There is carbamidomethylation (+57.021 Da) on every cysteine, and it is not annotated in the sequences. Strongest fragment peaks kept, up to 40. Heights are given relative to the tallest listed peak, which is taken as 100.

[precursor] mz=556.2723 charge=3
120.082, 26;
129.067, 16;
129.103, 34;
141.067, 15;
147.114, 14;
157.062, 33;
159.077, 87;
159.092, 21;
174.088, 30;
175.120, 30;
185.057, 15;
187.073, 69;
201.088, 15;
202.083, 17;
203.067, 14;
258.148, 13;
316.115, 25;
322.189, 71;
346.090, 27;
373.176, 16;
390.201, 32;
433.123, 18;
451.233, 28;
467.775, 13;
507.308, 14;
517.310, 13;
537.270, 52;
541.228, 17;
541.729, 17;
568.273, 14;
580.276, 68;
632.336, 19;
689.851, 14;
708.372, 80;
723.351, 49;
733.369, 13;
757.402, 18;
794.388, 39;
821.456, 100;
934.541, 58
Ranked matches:
- NSSDDDVILKEEFR: almost certain, 99%
Matched intensity: 53%; Source protein: Pleckstrin (PLEK, P08567); Protein's organism: Homo sapiens; Order not shown by the fragments: N1-S2
Annotated peaks:
120.082, 26 Imm-F;
129.067, 16 unknown;
129.103, 34 unknown;
141.067, 15 unknown;
147.114, 14 unknown;
157.062, 33 unknown;
159.077, 87 unknown;
159.092, 21 unknown;
174.088, 30 a2;
175.120, 30 y1;
185.057, 15 b2-NH3;
187.073, 69 unknown;
201.088, 15 unknown;
202.083, 17 b2;
203.067, 14 internal SD;
258.148, 13 internal KE;
316.115, 25 unknown;
322.189, 71 y2;
346.090, 27 internal DDD;
373.176, 16 unknown;
390.201, 32 unknown;
433.123, 18 internal SDDD;
451.233, 28 y3;
467.775, 13 y7(2+);
507.308, 14 unknown;
517.310, 13 y8(2+);
537.270, 52 unknown;
541.228, 17 unknown;
541.729, 17 unknown;
568.273, 14 unknown;
580.276, 68 y4;
632.336, 19 y10(2+);
689.851, 14 y11(2+);
708.372, 80 y5;
723.351, 49 unknown;
733.369, 13 y12(2+);
757.402, 18 unknown;
794.388, 39 unknown;
821.456, 100 y6;
934.541, 58 y7

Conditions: Organism: Homo sapiens. The fragmentation method was HCD.